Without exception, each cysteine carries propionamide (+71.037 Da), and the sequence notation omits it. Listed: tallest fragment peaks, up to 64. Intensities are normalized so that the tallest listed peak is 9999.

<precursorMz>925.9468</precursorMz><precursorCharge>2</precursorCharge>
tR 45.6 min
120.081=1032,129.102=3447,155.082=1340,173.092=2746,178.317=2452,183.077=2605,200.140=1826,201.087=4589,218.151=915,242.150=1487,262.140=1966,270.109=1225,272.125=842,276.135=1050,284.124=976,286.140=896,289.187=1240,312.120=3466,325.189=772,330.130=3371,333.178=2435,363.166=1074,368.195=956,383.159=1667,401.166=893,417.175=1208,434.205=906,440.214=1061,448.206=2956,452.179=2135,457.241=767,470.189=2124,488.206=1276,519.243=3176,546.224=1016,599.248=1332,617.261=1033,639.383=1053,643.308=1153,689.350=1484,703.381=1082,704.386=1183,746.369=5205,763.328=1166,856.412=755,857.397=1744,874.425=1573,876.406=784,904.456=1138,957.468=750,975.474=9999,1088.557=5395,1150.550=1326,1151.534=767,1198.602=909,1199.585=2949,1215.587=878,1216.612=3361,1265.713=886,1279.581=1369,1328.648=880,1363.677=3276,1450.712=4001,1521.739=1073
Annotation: 262.140 y2 | 333.178 y3 | 448.206 y4 | 519.243 y5 | 689.350 y7 | 746.369 y8 | 874.425 y9 | 975.474 y10 | 1088.557 y11 | 1216.612 y12 | 1363.677 y13 | 1450.712 y14 | 1521.739 y15 | 201.087 b2 | 330.130 b3 | 401.166 b4 | 488.206 b5 | 763.328 b7 | 876.406 b8 | 856.412 y9-H2O | 857.397 y9-NH3 | 957.468 y10-H2O | 1198.602 y12-H2O | 1199.585 y12-NH3 | 183.077 b2-H2O | 312.120 b3-H2O | 383.159 b4-H2O | 470.189 b5-H2O | 617.261 b6-H2O | 173.092 a2 | 200.140 internal-AK | 242.150 internal-QI | 272.125 internal-AEA | 276.135 internal-FQ | 363.166 internal-SFQ | 434.205 internal-ASFQ | 120.081 imm(F)
Best candidate: EAEASFQITQGGIADAKD
Estimated confidence: almost certain, 99%
Close rivals: none in contention
PTMs: none | Molecular formula: C78H123N21O31 | Monoisotopic mass: 1849.8694 Da | Precursor error: +5.2 ppm | Share of listed intensity explained: 72% | Neutral mass: 1849.879 Da | Residues the ladder does not order: E1-A2, G12-I13, K17-D18

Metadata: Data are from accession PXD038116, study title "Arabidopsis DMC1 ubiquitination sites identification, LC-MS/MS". Conditions of this sample: organism: Arabidopsis thaliana; material: recombinant DMC1 protein purified from Escherichia coli; treatment: in vitro ubiquitination assay. Proteolytic enzyme: trypsin. The experiment used Orbitrap Fusion Lumos as its mass spectrometer.